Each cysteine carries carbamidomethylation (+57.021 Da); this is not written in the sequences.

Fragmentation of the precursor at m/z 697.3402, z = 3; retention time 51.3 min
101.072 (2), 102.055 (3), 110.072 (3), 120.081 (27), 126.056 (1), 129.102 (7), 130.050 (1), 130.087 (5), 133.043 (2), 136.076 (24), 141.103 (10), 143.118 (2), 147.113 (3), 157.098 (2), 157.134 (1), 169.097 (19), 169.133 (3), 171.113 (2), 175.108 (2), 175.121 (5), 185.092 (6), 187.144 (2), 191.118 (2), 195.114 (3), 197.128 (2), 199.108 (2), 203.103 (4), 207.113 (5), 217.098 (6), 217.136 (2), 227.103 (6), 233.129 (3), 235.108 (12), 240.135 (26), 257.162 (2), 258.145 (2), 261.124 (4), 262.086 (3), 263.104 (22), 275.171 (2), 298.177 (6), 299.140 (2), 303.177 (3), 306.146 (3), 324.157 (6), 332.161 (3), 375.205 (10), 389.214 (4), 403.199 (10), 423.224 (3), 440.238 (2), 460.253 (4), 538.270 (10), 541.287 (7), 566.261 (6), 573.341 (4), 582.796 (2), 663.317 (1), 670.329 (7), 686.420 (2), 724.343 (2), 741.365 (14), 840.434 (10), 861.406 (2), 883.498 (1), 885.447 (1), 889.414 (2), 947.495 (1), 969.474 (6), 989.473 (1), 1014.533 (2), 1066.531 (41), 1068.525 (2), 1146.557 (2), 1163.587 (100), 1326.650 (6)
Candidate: FDVPAAYYPPEVAETHQR 99%
Modified residues: none
Monoisotopic mass: 2088.9905 Da
Precursor mass error: +4.0 ppm
Bonds covered: 12 of 17
Peaks accounted for: 101.072 immonium Q, 102.055 immonium E, 110.072 immonium H, 120.081 immonium F, 136.076 immonium Y, 141.103 int PA-CO, 143.118 int VA-CO, 169.097 int PA, 169.133 int VP-CO, 171.113 int VA, 175.121 y1, 195.114 int PP, 197.128 int VP, 199.108 int PE-CO, 227.103 int PE, 233.129 int YP-CO, 235.108 a2, 240.135 int PAA, 261.124 int YP, 263.104 b2, 303.177 y2, 306.146 int AAY, 324.157 int PPE, 403.199 int PAAY, 423.224 int PPEV, 440.238 y3, 541.287 y4, 566.261 int PAAYY, 663.317 int PAAYYP, 670.329 y5, 724.343 y6-NH3, 741.365 y6, 840.434 y7, 969.474 y8, 1066.531 y9, 1146.557 y10-NH3, 1163.587 y10, 1326.650 y11
Probable co-eluting peptide: TTLMNM[+15.9949]ILANQK/2 at m/z 697.37, with 147.113 y1, 203.103 b2, 275.171 y2, 389.214 y3, 460.253 y4, 573.341 y5, 686.420 y6, 947.495 y8

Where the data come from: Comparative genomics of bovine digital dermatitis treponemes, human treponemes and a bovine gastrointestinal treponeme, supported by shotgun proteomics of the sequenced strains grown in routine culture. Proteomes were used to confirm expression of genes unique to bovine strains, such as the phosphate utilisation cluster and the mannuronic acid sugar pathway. Sample details: material: cell pellet. Cleavage enzyme: trypsin. The spectra were recorded on Q Exactive.